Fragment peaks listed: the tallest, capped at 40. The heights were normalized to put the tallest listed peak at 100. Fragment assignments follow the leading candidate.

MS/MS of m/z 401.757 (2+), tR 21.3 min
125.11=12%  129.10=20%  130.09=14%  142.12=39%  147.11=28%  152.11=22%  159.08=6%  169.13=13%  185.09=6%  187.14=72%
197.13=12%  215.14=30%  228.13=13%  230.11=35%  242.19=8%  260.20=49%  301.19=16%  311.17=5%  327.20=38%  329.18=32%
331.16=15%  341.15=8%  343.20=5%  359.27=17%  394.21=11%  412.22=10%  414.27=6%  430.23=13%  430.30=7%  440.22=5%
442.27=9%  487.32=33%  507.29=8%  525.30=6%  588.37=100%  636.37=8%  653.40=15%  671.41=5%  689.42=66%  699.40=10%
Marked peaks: 147.11 y1 +K | 260.20 y2 +L | 359.27 y3 +V | 430.30 y4 +A | 487.32 y5 +G | 588.37 y6 +T | 689.42 y7 +T | 215.14 b2 +LT | 129.10 y1-H2O | 130.09 y1-NH3 | 242.19 y2-H2O | 671.41 y7-H2O | 197.13 b2-H2O | 525.30 b6-H2O | 187.14 a2 | 159.08 int TG | 228.13 int GAV | 230.11 int TGA | 329.18 int TGAV | 331.16 int TTGA
Best hit: LTTGAVLK
Estimated confidence: 99%
Competing matches: none
Mods: none | Formula: C36H67N9O11 | Calculated mass: 801.4960 Da | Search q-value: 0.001 | From protein: Melanotransferrin-like (LOC116294813, A0A6P8HPN3) | Protein positions: 14-21

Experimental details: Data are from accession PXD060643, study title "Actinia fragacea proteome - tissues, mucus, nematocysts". Organism of origin: Actinia fragacea. SDT lysis with sonication (tissues homogenised), FASP with trypsin digestion, C18 desalting; nano-LC-MS/MS on PepMap C18 column, Q Exactive HF, positive mode, data-dependent top-15 acquisition. Conditions of this sample: extract: SDT buffer protein extract, trypsin digest. Digested with trypsin. Instrument: Q Exactive HF (fragmentation by HCD).